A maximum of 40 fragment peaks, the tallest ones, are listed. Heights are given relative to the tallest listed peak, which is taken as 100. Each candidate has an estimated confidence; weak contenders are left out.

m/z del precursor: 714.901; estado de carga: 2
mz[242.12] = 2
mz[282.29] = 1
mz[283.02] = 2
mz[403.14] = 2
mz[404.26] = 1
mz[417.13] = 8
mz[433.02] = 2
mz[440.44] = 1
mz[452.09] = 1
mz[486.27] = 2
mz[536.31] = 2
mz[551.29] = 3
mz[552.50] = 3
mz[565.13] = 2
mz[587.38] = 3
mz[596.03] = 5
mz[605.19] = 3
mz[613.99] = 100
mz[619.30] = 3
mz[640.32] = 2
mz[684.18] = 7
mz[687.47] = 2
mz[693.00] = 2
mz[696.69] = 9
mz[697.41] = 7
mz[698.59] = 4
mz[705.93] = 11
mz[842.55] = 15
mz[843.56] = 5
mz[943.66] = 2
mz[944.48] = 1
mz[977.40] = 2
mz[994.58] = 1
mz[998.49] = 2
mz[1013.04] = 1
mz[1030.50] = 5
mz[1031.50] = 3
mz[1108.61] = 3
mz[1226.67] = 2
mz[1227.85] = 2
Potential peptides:
- TTPVSTPPLLTSSK (prob. 99%)
Mods: none | Matched intensity: 67% | Bond coverage: 6 of 13 | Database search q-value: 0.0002 | Protein: Nuclear receptor-interacting protein 1 (NRIP1, P48552) | Organism: Homo sapiens
Annotation: y12++ 613.99 | y8 842.55 | precursor-H2O++ 705.93 | b7 684.18 | y8 isotope 843.56 | y10 1030.50 | b6 587.38 | b11 1108.61 | y10 isotope 1031.50 | b5 486.27 | y12 1226.67 | y12 isotope 1227.85

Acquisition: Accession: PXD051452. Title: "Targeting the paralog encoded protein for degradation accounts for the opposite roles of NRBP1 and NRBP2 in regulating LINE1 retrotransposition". The sample under study is from Homo sapiens. The study asks how the paralogous pseudokinases NRBP1 and NRBP2 regulate LINE1 retrotransposition. Endogenous NRBP1/2 was immunoprecipitated from MCF-7 cells with an antibody recognising both proteins and compared with a normal rabbit IgG control, in three replicates, to define the interactome. Recorded for this sample: strain: MCF-7; material: cells; extract: immunoprecipitate, in-gel trypsin digest. Digestion enzyme: trypsin. Fragment m/z values are accurate only to about 0.5.